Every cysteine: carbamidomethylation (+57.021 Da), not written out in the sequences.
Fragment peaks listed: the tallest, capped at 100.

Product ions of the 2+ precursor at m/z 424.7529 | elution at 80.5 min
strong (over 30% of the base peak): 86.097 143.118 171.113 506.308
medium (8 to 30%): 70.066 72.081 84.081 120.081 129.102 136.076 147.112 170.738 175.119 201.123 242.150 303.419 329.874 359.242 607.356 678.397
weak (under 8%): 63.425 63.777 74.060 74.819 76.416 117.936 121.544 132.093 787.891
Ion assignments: 175.119 y1 +R, 359.242 y3 +LA, 506.308 y4 +F, 607.356 y5 +T, 678.397 y6 +A, 171.113 b2 +GL, 242.150 b3 +A, 143.118 a2, 74.060 T immonium, 86.097 L/I immonium, 120.081 F immonium
Proposed peptide: GLATFLAR - 0.99
PTMs: none
Molecular formula: C39H65N11O10
Calculated mass: 847.4916 Da
Share of listed intensity explained: 68%
Bonds covered: 5 of 7
Species: Bacillus atrophaeus
Order not fixed by the main ion series: G1-L2, L6-A7

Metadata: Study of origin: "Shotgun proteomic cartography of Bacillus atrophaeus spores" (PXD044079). Sample organism: Bacillus atrophaeus ATCC 9372. Sample conditions: strain: ATCC 9372; material: spores; extract: SDS-PAGE single band, trypsin digest. The protease used was trypsin. MS/MS acquired on Q Exactive HF.